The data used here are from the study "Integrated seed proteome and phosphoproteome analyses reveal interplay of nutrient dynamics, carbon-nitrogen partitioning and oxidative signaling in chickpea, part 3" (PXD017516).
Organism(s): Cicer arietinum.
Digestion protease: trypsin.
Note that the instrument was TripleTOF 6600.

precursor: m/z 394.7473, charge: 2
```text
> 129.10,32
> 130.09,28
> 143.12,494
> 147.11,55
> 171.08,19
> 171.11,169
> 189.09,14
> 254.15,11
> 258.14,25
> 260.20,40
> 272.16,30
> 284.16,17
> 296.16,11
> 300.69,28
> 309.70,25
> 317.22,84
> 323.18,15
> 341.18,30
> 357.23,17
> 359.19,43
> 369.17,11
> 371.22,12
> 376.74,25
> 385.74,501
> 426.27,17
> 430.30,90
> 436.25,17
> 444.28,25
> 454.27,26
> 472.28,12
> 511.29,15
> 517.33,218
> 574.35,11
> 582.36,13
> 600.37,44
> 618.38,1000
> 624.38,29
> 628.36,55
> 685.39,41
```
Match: GLTSLGLK
P(correct): 99%
Other possibilities: nothing close
Mods: none | Formula: C35H65N9O11 | Monoisotopic mass: 787.4804 Da | Precursor error: -0.4 ppm | Share of listed intensity explained: 93% | Cleavages seen: 6 of 7 | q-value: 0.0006 | Protein match: 50S ribosomal protein L12, chloroplastic-like (LOC101494223, A0A1S2XH29) | Protein positions: 130-137 | Taxon: Cicer arietinum | Order not fixed by the main ion series: G1-L2
Identified fragments: 618.38 [y6]; 385.74 [precursor-18^2]; 143.12 [a2]; 517.33 [y5]; 171.11 [b2]; 430.30 [y4]; 317.22 [y3]; 147.11 [y1]; 600.37 [y6-18]; 359.19 [b4]; 260.20 [y2]; 129.10 [y1-18]; 272.16 [b3]; 341.18 [b4-18]; 624.38 [b7-18]; 130.09 [y1-17]; 300.69 [y6-18^2]; 454.27 [b5-18]; 258.14 [int. SLG]; 309.70 [y6^2]; 444.28 [a5]; 171.08 [int. TS-18]; 357.23 [y7-18^2]; 511.29 [b6-18]; 189.09 [int. TS]; 472.28 [b5]; 254.15 [b3-18]